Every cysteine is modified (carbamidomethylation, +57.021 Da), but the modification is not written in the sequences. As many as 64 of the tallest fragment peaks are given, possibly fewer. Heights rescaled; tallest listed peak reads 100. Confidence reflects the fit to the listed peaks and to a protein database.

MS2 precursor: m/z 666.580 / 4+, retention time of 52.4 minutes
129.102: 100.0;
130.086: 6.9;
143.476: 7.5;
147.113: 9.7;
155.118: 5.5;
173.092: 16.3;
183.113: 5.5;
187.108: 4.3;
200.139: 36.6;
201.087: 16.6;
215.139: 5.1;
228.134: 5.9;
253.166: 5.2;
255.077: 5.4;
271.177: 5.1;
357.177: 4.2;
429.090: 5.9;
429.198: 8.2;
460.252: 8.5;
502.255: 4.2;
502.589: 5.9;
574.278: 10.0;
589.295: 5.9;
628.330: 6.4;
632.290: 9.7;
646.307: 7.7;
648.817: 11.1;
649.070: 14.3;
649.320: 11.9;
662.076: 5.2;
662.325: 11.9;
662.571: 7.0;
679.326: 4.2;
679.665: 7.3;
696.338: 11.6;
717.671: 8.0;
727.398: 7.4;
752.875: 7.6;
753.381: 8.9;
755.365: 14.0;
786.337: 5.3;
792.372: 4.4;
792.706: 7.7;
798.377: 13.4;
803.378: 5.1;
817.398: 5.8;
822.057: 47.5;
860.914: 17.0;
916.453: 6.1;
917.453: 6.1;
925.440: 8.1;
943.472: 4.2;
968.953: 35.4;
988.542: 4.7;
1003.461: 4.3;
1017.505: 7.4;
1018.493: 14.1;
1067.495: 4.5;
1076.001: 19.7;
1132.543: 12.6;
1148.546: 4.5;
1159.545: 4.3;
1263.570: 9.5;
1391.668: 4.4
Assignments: none
Possible identities: unassigned

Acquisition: Enzyme used for proteolysis: trypsin. The instrument used was Orbitrap Ascend.